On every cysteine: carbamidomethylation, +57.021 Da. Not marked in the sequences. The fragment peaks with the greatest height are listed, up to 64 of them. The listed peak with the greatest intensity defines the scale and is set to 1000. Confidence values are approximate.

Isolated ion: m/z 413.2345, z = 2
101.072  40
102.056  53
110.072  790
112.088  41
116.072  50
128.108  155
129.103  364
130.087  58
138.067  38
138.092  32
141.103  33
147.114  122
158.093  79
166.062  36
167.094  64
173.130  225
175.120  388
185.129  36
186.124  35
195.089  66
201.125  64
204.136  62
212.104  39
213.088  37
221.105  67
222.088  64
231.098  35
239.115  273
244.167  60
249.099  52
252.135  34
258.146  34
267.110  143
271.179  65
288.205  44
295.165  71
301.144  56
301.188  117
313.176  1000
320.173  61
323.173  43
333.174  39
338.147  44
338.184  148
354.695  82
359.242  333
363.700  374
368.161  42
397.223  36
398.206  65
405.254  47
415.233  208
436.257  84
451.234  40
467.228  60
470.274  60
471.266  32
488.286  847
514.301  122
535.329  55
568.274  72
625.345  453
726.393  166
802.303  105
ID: VTHEALR [very strong, 99%]
Modifications: none
Molecular formula: C35H60N12O11
Calculated monoisotopic mass: 824.4505 Da
Error: +4.8 ppm
Matched intensity: 70%
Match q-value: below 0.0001
Observed mass: 824.454 Da
Residues whose order the peaks leave open: none
Fragment matches: 102.056 Imm-E, 110.072 Imm-H, 112.088 Imm-R-NH3, 158.093 y1-NH3, 173.130 a2, 175.120 y1, 185.129 AL internal, 201.125 b2, 221.105 TH-H2O internal, 239.115 TH internal, 249.099 HE-H2O internal, 267.110 HE internal, 271.179 y2-NH3, 288.205 y2, 313.176 y5^2, 320.173 b3-H2O, 338.147 HEA internal, 338.184 b3, 354.695 y6-H2O^2, 359.242 y3, 363.700 y6^2, 368.161 THE internal, 451.234 HEAL internal, 467.228 b4, 470.274 y4-H2O, 488.286 y4, 625.345 y5, 726.393 y6

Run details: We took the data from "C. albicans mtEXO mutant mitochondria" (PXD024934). Sample from Candida albicans. Conditions of this sample: material: isolated mitochondria; extract: FASP trypsin digest. Enzymatic digestion was performed using trypsin. Which instrument and fragmentation? LTQ Orbitrap Elite and HCD.